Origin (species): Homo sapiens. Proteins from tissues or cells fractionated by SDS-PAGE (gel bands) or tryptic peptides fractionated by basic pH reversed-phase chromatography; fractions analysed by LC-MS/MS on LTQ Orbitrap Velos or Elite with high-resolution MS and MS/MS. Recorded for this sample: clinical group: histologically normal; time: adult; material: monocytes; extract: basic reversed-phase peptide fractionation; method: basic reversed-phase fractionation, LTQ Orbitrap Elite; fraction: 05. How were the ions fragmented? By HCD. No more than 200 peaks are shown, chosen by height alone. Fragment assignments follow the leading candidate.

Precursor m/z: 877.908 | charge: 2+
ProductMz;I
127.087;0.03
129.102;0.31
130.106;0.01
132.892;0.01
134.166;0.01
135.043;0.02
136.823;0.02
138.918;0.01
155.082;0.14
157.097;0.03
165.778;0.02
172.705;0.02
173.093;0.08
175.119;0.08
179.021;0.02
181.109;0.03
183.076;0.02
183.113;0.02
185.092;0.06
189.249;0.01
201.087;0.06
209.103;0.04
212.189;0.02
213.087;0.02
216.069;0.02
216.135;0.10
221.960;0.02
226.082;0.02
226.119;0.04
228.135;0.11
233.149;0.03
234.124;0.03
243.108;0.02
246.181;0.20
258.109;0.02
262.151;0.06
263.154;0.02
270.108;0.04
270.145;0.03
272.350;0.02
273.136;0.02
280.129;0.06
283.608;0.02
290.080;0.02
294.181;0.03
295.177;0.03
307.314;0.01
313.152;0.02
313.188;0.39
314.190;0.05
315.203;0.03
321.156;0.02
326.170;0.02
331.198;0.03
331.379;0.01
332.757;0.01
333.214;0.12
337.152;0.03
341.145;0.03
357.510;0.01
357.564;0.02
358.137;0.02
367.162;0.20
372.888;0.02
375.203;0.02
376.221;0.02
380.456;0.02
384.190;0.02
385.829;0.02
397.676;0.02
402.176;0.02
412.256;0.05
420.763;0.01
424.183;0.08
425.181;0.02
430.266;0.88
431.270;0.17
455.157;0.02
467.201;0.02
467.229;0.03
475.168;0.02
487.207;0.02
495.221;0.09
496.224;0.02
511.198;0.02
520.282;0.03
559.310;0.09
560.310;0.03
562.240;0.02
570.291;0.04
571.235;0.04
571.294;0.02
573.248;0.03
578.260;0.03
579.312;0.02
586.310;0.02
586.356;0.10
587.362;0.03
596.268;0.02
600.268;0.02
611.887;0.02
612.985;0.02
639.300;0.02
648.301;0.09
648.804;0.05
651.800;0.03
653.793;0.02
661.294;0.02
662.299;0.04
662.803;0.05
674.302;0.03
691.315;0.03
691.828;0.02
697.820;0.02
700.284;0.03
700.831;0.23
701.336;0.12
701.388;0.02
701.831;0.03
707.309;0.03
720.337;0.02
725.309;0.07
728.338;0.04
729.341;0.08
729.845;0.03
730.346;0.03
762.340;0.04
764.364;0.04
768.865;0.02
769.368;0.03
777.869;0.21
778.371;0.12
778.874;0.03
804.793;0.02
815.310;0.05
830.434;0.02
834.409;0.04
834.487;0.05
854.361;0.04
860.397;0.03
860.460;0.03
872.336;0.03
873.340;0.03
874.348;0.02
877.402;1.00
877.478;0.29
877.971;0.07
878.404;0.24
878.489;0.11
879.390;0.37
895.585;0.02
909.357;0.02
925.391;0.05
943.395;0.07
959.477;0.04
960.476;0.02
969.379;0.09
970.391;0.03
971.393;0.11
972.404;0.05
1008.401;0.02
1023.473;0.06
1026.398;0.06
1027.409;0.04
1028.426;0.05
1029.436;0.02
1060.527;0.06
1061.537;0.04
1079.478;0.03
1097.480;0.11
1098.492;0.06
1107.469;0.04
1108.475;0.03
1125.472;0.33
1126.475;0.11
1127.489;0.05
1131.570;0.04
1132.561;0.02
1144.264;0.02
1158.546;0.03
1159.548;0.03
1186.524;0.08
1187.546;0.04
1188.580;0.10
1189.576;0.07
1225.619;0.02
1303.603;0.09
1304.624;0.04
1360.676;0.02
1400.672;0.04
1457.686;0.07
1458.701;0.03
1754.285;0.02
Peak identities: 246.181 -> y2 +KV, 333.214 -> y3 +S, 430.266 -> y4 +P, 586.356 -> y6 +GV, 701.388 -> y7 +D, 830.434 -> y8 +E, 959.477 -> y9 +E, 1060.527 -> y10 +T, 1188.580 -> y12 +GA, 1303.603 -> y13 +N[+0.9840], 700.831 -> y14(2+) +P, 1457.686 -> y15 +G, 729.341 -> y15(2+), 777.869 -> y16(2+) +P, 201.087 -> b2 +EA, 925.391 -> b10, 315.203 -> y3-H2O, 412.256 -> y4-H2O, 691.828 -> y14-H2O(2+), 720.337 -> y15-H2O(2+), 768.865 -> y16-H2O(2+), 183.076 -> b2-H2O, 280.129 -> b3-H2O, 337.152 -> b4-H2O, 173.093 -> a2, 270.145 -> a3, 226.119 -> internal APG, 270.108 -> internal GPN[+0.9840], 295.177 -> internal PSK-H2O, 313.188 -> internal PSK, 341.145 -> internal PN[+0.9840]GA, 367.162 -> internal PGPN[+0.9840], 424.183 -> internal PGPN[+0.9840]G, 475.168 -> internal TEED, 495.221 -> internal PGPN[+0.9840]GA, 571.235 -> internal PN[+0.9840]GATE, 314.190 -> internal PSK iso1, 431.270 -> y4 iso1, 496.224 -> internal PGPN[+0.9840]GA iso1, 587.362 -> y6 iso1, 701.336 -> y14(2+) iso1, 729.845 -> y15(2+) iso1, 730.346 -> y15(2+) iso2, 769.368 -> y16-H2O(2+) iso1, 778.371 -> y16(2+) iso1, 778.874 -> y16(2+) iso2, 960.476 -> y9 iso1, 1061.537 -> y10 iso1, 1189.576 -> y12 iso1, 1458.701 -> y15 iso1
Match: EAPGPN[+0.9840]GATEEDGVPSKV (very strong)
PTMs: deamidation on N6
Elemental formula: C73H115N19O31
Monoisotopic mass: 1753.8006 Da
Intensity explained: 38%
Cleavages seen: 13 of 17
Precursor neutral mass: 1753.801 Da
Order taken from the database: E1-A2, G7-A8, G13-V14, K17-V18